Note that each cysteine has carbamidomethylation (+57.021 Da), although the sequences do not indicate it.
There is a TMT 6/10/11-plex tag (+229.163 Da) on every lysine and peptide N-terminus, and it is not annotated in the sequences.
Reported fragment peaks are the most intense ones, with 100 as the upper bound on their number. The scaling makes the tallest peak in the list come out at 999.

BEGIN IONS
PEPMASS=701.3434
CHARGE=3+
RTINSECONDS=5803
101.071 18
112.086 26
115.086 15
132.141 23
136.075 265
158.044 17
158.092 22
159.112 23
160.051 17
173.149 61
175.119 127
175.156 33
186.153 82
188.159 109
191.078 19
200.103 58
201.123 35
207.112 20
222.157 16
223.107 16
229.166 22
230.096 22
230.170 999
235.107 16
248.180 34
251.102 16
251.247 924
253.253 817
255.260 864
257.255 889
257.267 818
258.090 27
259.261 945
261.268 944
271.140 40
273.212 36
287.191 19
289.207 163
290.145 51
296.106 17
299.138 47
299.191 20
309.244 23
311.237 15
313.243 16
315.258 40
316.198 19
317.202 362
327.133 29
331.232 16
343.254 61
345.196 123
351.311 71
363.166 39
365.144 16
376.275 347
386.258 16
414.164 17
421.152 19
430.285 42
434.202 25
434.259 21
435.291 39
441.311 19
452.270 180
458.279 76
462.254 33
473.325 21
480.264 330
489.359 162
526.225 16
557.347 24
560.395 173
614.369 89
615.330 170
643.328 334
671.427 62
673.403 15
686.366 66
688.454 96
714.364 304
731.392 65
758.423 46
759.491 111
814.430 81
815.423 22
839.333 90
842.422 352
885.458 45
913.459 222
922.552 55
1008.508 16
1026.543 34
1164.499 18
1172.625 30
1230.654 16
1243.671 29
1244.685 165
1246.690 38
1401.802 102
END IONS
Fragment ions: 175.119 is y1 | 290.145 is y2 | 839.333 is y6 | 345.196 is b1 | 458.279 is b2 | 557.347 is b3 | 614.369 is b4 | 758.423 is b6 | 1008.508 is b8 | 842.422 is b13²⁺ | 158.092 is y1-NH3 | 1164.499 is y9-NH3 | 317.202 is a1 | 430.285 is a2 | 112.086 is imm. R-NH3 | 136.075 is imm. Y | 230.170 is intact tag
First choice: DIVGSGYSVRPCYEDR
Assignment confidence: fairly confident, 90%
Also possible: none found
PTMs: only the fixed ones
Molecular formula: C87[13C]4H141N24[15N]O30S
Calculated monoisotopic mass: 2101.0101 Da
Error: -0.8 ppm
Intensity explained: 20%
Bonds covered: 10 of 15
Protein match: Cytochrome c oxidase subunit 4 (G5D8W4)
Position in protein: 1-16
Neutral mass: 2101.008 Da
Order not fixed by the main ion series: S5-G6, Y7-S8, V9-R10, P11-Y13
Likely interfering peptide: SYYAQAIK, 2+, precursor 701.41. Ions: 376.275 is y1 | 480.264 is b2 | 489.359 is y2 | 560.395 is y3 | 643.328 is b3 | 688.454 is y4 | 714.364 is b4 | 759.491 is y5 | 913.459 is b6 | 922.552 is y6 | 1026.543 is b7

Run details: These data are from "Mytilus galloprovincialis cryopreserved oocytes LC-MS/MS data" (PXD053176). The sample material stems from Mytilus galloprovincialis. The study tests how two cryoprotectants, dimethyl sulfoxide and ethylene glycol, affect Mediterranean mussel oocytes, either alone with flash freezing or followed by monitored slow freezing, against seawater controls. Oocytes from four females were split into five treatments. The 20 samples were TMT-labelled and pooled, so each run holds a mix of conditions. Proteolytic enzyme: trypsin. Instrument: LTQ Orbitrap Elite.